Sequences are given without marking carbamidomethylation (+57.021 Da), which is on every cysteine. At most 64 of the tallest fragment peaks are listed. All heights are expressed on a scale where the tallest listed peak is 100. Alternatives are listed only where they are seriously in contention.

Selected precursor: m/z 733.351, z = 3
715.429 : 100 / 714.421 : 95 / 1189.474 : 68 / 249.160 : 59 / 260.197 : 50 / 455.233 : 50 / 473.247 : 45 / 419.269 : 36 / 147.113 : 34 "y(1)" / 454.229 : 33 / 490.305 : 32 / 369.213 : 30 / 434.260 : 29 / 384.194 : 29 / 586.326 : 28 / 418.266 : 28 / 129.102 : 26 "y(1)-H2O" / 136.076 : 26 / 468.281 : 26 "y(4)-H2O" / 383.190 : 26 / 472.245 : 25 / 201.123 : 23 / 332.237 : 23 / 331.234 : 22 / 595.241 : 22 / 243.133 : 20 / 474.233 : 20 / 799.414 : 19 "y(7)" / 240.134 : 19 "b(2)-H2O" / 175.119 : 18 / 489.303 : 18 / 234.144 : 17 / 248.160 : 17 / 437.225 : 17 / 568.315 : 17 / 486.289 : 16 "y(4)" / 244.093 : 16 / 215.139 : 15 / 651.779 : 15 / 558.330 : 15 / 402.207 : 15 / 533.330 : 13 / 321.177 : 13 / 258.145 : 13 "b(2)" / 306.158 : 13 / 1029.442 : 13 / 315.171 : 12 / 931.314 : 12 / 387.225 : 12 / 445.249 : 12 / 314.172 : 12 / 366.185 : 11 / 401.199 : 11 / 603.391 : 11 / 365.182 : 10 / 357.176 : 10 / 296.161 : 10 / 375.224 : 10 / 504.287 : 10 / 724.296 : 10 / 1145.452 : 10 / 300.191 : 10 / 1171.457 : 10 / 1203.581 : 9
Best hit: EKTPSPKEEDEEPESPLEK
Confidence: 0.60
Precursor neutral mass: 2197.031 Da

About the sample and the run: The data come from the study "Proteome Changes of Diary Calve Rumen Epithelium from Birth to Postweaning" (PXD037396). The sample analysed here came from Bos taurus. Experimental condition: strain: Holstein; material: rumen epithelium. Protease for the digest: trypsin. The peptide ions were fragmented by HCD; the mass spectrometer was Q Exactive HF.